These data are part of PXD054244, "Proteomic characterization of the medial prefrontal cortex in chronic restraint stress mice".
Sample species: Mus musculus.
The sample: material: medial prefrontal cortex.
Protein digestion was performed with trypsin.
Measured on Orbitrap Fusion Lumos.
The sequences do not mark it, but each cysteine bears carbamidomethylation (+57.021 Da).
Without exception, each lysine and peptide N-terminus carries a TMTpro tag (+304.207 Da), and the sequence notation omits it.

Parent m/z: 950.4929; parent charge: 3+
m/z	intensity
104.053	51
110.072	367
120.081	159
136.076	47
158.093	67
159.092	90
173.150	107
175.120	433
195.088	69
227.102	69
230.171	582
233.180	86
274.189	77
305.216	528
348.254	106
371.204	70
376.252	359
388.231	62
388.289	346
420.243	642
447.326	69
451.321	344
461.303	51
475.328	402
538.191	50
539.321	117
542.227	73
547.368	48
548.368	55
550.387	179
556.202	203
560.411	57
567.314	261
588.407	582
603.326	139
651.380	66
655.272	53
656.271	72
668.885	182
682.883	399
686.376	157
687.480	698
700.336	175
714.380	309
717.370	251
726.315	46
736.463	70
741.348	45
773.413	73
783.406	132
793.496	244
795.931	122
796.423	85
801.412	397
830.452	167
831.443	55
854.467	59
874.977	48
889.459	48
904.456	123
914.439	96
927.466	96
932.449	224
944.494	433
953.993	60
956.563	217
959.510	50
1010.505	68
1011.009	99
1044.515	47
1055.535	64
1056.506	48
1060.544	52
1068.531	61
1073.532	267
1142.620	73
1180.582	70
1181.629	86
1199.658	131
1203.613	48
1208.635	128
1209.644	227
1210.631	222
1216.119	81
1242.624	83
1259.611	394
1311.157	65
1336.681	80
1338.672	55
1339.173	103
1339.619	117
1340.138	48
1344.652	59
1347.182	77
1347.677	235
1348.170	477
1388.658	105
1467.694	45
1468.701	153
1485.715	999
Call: DFFSMKPEWENLNQSNVR (near certain, 99%)
Modified residues: only the fixed ones
Chemical formula: C115[13C]14H195N29[15N]4O37S
Theoretical neutral mass: 2848.4463 Da
Mass error: +3.7 ppm
Share of listed intensity explained: 48%
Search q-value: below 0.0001
From protein: Solute carrier family 12 member 5 (Slc12a5, Q91V14)
Location: 1053-1070
Species: Mus musculus
Fragment assignments: 104.05 -> imm. M, 120.08 -> imm. F, 158.09 -> y1-NH3, 159.09 -> imm. W, 175.12 -> y1, 227.10 -> internal-PE, 274.19 -> y2, 305.22 -> whole tag, 371.20 -> y3-NH3, 388.23 -> y3, 420.24 -> b1, 539.32 -> a2, 542.23 -> internal-PEWE, 567.31 -> b2, 603.33 -> y5, 651.38 -> internal-SMK, 656.27 -> internal-PEWEN, 682.88 -> b6^2, 700.34 -> y6-NH3, 714.38 -> b3, 717.37 -> y6, 773.41 -> a4, 783.41 -> b4-H2O, 795.93 -> b8^2, 801.41 -> b4, 830.45 -> y7, 904.46 -> a5, 914.44 -> b5-H2O, 927.47 -> y8-NH3, 932.45 -> b5, 944.49 -> y8, 959.51 -> y13^2, 1010.51 -> b11^2, 1011.01 -> b11^2 iso1, 1055.54 -> y9-H2O, 1056.51 -> y9-NH3, 1073.53 -> y9, 1259.61 -> y10, 1388.66 -> y11, 1467.69 -> y12-H2O, 1468.70 -> y12-NH3, 1485.72 -> y12